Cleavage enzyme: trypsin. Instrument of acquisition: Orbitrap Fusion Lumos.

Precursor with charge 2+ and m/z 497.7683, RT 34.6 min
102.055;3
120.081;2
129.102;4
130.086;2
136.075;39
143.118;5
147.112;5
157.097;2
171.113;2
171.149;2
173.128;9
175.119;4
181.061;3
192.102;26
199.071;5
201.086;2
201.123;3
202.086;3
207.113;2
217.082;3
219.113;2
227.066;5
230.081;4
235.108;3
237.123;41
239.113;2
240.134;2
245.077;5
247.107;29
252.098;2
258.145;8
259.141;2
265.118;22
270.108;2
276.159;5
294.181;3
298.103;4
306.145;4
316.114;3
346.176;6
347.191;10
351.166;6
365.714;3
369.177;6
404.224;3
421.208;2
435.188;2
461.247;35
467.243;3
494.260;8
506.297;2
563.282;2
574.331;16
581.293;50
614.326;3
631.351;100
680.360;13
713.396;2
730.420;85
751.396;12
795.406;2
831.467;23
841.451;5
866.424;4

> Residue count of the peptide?
It contains 9 residues.

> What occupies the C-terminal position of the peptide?
Arginine, written R.

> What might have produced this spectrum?
YTVGLGQTR [99%]

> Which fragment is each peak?
y1 175.12, y3 404.22, y4 461.25, y5 574.33, y6 631.35, y7 730.42, y7++ 365.71, y8 831.47, b2 265.12, b4 421.21, y2-NH3 259.14, y6-NH3 614.33, y7-NH3 713.40, b2-H2O 247.11, b3-H2O 346.18, a2 237.12, int. VG-CO 129.10, int. GL-CO 143.12, int. VG 157.10, int. GL 171.11, int. TV-CO 173.13, int. TV 201.12, int. TVG-H2O 240.13, int. TVG 258.15, imm. Y 136.08
Another precursor seems to contribute: EDAVSFAEK, charge 2, m/z 498.24; its peaks: y1 147.11, b2 245.08, b3 316.11, y3 347.19, y4 494.26, y5 581.29, y6 680.36, y7 751.40, y8 866.42